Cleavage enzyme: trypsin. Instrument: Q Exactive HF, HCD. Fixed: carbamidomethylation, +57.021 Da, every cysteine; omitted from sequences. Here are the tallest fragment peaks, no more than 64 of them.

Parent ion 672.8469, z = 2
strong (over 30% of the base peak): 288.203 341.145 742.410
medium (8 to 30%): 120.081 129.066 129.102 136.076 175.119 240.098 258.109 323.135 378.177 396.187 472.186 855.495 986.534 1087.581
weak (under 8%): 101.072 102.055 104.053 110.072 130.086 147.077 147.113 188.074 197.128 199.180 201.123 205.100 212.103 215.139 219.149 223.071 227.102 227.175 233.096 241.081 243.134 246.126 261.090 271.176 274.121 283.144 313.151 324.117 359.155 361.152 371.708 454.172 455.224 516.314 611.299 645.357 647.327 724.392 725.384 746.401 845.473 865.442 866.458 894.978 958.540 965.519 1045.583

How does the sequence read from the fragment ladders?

Neutral precursor mass: 1343.679 Da, from m/z 672.8469 at charge 2+.

Reading from the C-terminal end, the y series starts at water plus a proton (19.018):
y1 175.119: +156.101 = R
y2 288.203: +113.084 = L/I
y4 516.314: +228.111 = possibly D + L/I, or E + V, or M + P (order not shown)
y5 645.357: +129.043 = E
y6 742.410: +97.053 = P
y7 855.495: +113.085 = L/I
y8 986.534: +131.039 = M
y9 1087.581: +101.047 = T
Remaining mass between the last y ion and MH+: 257.11 = possibly A + W, or E + Q (order not shown)

b series, read from the N-terminus, beginning at a proton (1.007):
b2 258.109: +257.102 = possibly A + W, or C(+57.02) + P, or E + Q (order not shown)
b3 359.155: +101.046 = T

Combined: <257.102>TMLPE<228.111>LR. These steps give only the mass of each gap. L stands for leucine or isoleucine, which have the same mass.

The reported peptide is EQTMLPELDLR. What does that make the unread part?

257.102 Da is EQ, whose residues add up to 257.101.
228.111 Da is LD, whose residues add up to 228.111.
Calculated mass 1343.676 Da; observed 1343.679 Da.

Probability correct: 0.99
Explained peaks: y1 175.119, y2 288.203, y4 516.314, y5 645.357, y6 742.410, y6++ 371.708, y7 855.495, y8 986.534, y9 1087.581, b2 258.109, b3 359.155, y2-NH3 271.176, y6-H2O 724.392, y6-NH3 725.384, b2-H2O 240.098, b2-NH3 241.081, b3-H2O 341.145, b4-H2O 472.186, a1 102.055, int. TM-CO 205.100, int. EL-CO 215.139, int. PE 227.102, int. TM 233.096, int. EL 243.134, int. QTM 361.152, Imm-Q 101.072, Imm-M 104.053